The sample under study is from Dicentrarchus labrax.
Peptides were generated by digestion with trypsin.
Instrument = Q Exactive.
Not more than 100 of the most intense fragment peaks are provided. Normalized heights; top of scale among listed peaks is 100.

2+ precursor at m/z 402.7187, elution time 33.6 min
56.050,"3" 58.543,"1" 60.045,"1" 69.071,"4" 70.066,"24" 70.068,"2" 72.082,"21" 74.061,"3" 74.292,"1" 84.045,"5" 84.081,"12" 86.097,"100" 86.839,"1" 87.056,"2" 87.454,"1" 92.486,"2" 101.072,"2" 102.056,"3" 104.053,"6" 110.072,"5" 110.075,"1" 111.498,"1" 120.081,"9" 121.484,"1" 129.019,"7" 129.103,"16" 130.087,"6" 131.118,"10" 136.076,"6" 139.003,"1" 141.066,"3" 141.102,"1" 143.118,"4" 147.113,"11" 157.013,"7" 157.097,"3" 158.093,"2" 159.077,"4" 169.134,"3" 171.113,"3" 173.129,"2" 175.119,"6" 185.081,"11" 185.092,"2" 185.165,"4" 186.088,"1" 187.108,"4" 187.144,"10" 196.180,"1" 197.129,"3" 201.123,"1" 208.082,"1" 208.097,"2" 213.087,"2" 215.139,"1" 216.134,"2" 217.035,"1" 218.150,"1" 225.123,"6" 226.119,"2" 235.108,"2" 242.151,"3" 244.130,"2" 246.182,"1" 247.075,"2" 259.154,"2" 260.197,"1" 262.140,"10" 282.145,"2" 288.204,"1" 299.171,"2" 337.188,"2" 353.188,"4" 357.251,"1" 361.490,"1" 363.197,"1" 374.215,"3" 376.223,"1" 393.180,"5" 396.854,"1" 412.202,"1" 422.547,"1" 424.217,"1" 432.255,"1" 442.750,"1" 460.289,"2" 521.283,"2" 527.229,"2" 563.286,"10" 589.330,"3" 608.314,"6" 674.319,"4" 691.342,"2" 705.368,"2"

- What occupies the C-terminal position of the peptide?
  Lysine, symbol K.

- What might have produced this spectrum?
  IQGLMDK (prob. 98%)

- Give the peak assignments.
  147.113 [y(1)] | 262.140 [y(2)] | 393.180 [y(3)] | 563.286 [y(5)] | 282.145 [y(5)^2] | 691.342 [y(6)] | 242.151 [b(2)] | 299.171 [b(3)] | 129.103 [y(1)-H2O] | 130.087 [y(1)-NH3] | 244.130 [y(2)-H2O] | 674.319 [y(6)-NH3] | 225.123 [b(2)-NH3] | 84.045 [imm. Q-NH3] | 84.081 [imm. K-NH3] | 86.097 [imm. L/I] | 101.072 [imm. Q] | 104.053 [imm. M]

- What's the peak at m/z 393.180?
  You are looking at y(3) at m/z 393.180, which corresponds to the last 3 residues (MDK), charge 1+.

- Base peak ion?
  At m/z 86.097 the ion is imm. L/I, which denotes the immonium ion of leucine or isoleucine.